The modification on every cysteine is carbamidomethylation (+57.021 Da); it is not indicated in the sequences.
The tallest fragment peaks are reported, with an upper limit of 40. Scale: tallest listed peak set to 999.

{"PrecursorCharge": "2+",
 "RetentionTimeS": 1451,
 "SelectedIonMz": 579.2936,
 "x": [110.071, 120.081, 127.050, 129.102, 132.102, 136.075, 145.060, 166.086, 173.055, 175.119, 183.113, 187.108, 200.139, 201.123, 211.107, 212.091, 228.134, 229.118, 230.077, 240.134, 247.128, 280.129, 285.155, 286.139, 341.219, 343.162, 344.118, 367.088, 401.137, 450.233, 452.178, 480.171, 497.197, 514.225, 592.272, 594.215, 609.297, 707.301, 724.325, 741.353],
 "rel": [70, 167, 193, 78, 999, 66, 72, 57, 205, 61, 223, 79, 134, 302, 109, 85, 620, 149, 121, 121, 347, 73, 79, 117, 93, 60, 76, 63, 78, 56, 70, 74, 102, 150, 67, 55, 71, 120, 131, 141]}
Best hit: LNLGNNDLGDL
Estimated probability: 99%
Modifications: none
Molecular formula: C48H80N14O19
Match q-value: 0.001
From protein: NACHT, LRR and PYD domains-containing protein 3 (Nlrp3, Q8R4B8)
Protein positions: 971-981
Taxon: Mus musculus
Peptide ends: one end was not made by the enzyme
Order not fixed by the main ion series: L1-N2, G4-D7, L8-G9
Ion assignments:
ion	m/z
y1	132.102
y2	247.128
b2	228.134
b3	341.219
b7	741.353
y2-18	229.118
y3-18	286.139
b2-17	211.107
b6-17	609.297
b7-17	724.325
a2	200.139
internal GD-28	145.060
internal GD	173.055
internal ND	230.077
internal NLG	285.155
internal NDL	343.162
internal NND	344.118

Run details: The sample material stems from Mus musculus. The protease used was trypsin. Run on Q Exactive HF, fragmented with HCD.